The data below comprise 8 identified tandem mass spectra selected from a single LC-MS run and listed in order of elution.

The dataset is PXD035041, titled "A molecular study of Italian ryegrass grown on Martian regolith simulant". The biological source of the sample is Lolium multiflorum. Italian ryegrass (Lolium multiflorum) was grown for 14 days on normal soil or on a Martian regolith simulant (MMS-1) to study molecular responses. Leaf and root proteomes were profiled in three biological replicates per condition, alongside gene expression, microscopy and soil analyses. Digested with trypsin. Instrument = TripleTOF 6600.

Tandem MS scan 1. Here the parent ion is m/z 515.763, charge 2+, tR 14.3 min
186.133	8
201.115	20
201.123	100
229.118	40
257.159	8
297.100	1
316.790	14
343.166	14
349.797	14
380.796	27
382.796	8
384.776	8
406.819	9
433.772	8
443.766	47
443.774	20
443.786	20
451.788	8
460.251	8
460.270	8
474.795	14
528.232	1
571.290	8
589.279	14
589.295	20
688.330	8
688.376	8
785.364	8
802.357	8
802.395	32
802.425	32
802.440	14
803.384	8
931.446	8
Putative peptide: VENVENAQK
Est. probability: 0.99
Other possibilities: none found
PTMs: none; Chemical formula: C42H71N13O17; Explained intensity: 44%; Source protein: Fructose-bisphosphate aldolase (QYE76_057185, A0AAD8WNU3)
Annotated peaks: 201.123 = a2, 229.118 = b2, 802.395 = y7, 589.295 = y5, 343.166 = b3, 257.159 = y2-H2O, 460.251 = y4, 571.290 = b5, 688.376 = y6, 785.364 = y7-NH3, 931.446 = y8

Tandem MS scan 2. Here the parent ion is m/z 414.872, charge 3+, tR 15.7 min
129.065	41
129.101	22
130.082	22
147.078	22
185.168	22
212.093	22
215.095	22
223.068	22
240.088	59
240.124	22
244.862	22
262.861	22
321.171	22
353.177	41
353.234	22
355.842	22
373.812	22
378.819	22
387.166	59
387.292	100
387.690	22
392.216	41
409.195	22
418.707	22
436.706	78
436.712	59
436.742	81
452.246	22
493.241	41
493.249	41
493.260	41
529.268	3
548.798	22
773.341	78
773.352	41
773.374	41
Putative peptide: EQLVDEHASSK
Est. probability: 0.99
Other possibilities: none found
PTMs: none; Chemical formula: C51H83N15O21; Explained intensity: 35%; Source protein: Sucrose synthase (QYE76_027488, A0AAD8VGF0)
Annotated peaks: 436.706 = y8++, 773.341 = y7, 387.166 = y7++, 353.177 = b3-H2O, 392.216 = y4, 493.249 = y9++, 129.101 = y1-H2O, 130.082 = y1-NH3, 321.171 = y3, 409.195 = precursor-NH3+++, 452.246 = b4-H2O, 529.268 = y5

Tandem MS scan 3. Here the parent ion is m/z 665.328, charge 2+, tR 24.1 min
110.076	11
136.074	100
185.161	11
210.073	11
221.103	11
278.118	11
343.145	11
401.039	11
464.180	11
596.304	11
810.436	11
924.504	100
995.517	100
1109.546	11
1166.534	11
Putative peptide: YGGGANTLAAGYSK
Est. probability: 0.99
Other possibilities: none found
PTMs: none; Chemical formula: C58H88N16O20; Explained intensity: 82%; Source protein: Uncharacterized protein (QYE76_041580, A0AAD8WTX8)
Annotated peaks: 136.074 = immonium Y, 924.504 = y9, 995.517 = y10, 278.118 = b3, 596.304 = y6, 810.436 = y8, 1109.546 = y12, 1166.534 = y13

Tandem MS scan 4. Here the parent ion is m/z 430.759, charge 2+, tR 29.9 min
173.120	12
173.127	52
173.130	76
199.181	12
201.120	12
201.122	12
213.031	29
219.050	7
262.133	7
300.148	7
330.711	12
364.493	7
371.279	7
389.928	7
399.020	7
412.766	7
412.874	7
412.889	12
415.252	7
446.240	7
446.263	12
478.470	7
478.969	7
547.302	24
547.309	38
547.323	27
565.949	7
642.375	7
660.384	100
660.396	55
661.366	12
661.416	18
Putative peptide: SLITAIDK
Est. probability: 0.99
Other possibilities: none found
PTMs: none; Chemical formula: C38H69N9O13; Explained intensity: 33%; Source protein: Phenylalanine ammonia-lyase (QYE76_023789, A0AAD8VSM0)
Annotated peaks: 660.396 = y6, 173.127 = a2, 547.309 = y5, 201.122 = b2, 330.711 = y6++, 446.263 = y4, 262.133 = y2, 415.252 = b4, 642.375 = y6-H2O

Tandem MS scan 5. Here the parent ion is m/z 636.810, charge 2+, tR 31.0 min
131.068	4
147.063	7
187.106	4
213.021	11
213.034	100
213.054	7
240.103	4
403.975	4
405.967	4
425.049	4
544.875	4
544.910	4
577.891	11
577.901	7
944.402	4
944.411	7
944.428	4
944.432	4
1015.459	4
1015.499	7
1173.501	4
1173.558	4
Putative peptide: VSAADGYIDYAK
Est. probability: 0.90
Other possibilities: none found
PTMs: none; Chemical formula: C57H85N13O20; Explained intensity: 7%; Source protein: Serine hydroxymethyltransferase (QYE76_058297, A0AAD8T586)
Annotated peaks: 187.106 = b2, 944.432 = y8, 1015.459 = y9, 1173.558 = y11

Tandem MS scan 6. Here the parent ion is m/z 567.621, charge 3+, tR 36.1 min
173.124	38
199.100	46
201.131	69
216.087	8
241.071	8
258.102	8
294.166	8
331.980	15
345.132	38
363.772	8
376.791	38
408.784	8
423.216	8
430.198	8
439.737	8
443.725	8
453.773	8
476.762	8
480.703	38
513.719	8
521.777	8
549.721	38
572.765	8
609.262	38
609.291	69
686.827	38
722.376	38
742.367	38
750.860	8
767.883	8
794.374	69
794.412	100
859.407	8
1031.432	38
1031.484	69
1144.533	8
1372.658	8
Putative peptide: ISQEVLGDHLGEEFK
Est. probability: 0.99
Other possibilities: none found
PTMs: none; Chemical formula: C75H117N19O26; Explained intensity: 55%; Source protein: 40S ribosomal protein S6 (QYE76_067518, A0AAD8WB15)
Annotated peaks: 201.131 = b2, 609.291 = y5, 794.374 = y14++, 1031.484 = y9, 173.124 = a2, 345.132 = int. SQE, 686.827 = y12++, 722.376 = y6, 742.367 = y13-NH3++, 258.102 = int. QE, 294.166 = y2, 423.216 = y3, 430.198 = y7++, 572.765 = y10++, 750.860 = y13++, 859.407 = y7, 1144.533 = y10, 1372.658 = y12

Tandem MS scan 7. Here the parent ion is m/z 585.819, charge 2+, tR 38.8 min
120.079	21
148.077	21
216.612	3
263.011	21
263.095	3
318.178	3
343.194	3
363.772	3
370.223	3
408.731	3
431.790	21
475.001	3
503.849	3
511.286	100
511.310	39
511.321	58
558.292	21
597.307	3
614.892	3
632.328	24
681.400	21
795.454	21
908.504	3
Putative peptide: FDLNGIPAAPR
Est. probability: 0.90
Other possibilities: none found
PTMs: none; Chemical formula: C53H83N15O15; Explained intensity: 28%; Source protein: Uncharacterized protein (QYE76_019557, A0AAD8R341)
Annotated peaks: 511.310 = y5, 120.079 = immonium F, 681.400 = y7, 795.454 = y8, 263.095 = b2, 343.194 = y3, 908.504 = y9

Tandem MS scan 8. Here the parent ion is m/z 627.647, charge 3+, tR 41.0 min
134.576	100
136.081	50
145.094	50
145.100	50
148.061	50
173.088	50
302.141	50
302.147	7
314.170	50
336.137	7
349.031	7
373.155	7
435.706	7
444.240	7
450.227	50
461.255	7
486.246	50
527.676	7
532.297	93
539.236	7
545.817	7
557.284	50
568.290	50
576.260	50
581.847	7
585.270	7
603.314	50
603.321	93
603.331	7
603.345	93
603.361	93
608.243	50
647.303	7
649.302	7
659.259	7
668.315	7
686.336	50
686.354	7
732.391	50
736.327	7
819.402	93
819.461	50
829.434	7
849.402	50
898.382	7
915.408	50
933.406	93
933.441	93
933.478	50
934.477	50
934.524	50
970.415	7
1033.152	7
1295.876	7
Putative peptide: TAEALAEYVNSEAATNVK
Est. probability: 0.99
Other possibilities: none found
PTMs: none; Chemical formula: C80H129N21O31; Explained intensity: 42%; Source protein: protein disulfide-isomerase (QYE76_009938, A0AAD8TWH5)
Annotated peaks: 532.297 = y5, 603.345 = y6, 819.402 = y8, 145.094 = a2, 173.088 = b2, 302.141 = b3, 314.170 = int. EAL, 486.246 = b5, 557.284 = b6, 686.336 = b7, 732.391 = y7, 849.402 = b8, 933.478 = y9, 934.477 = y9 13C, 373.155 = b4, 444.240 = y4-NH3, 461.255 = y4, 668.315 = b7-H2O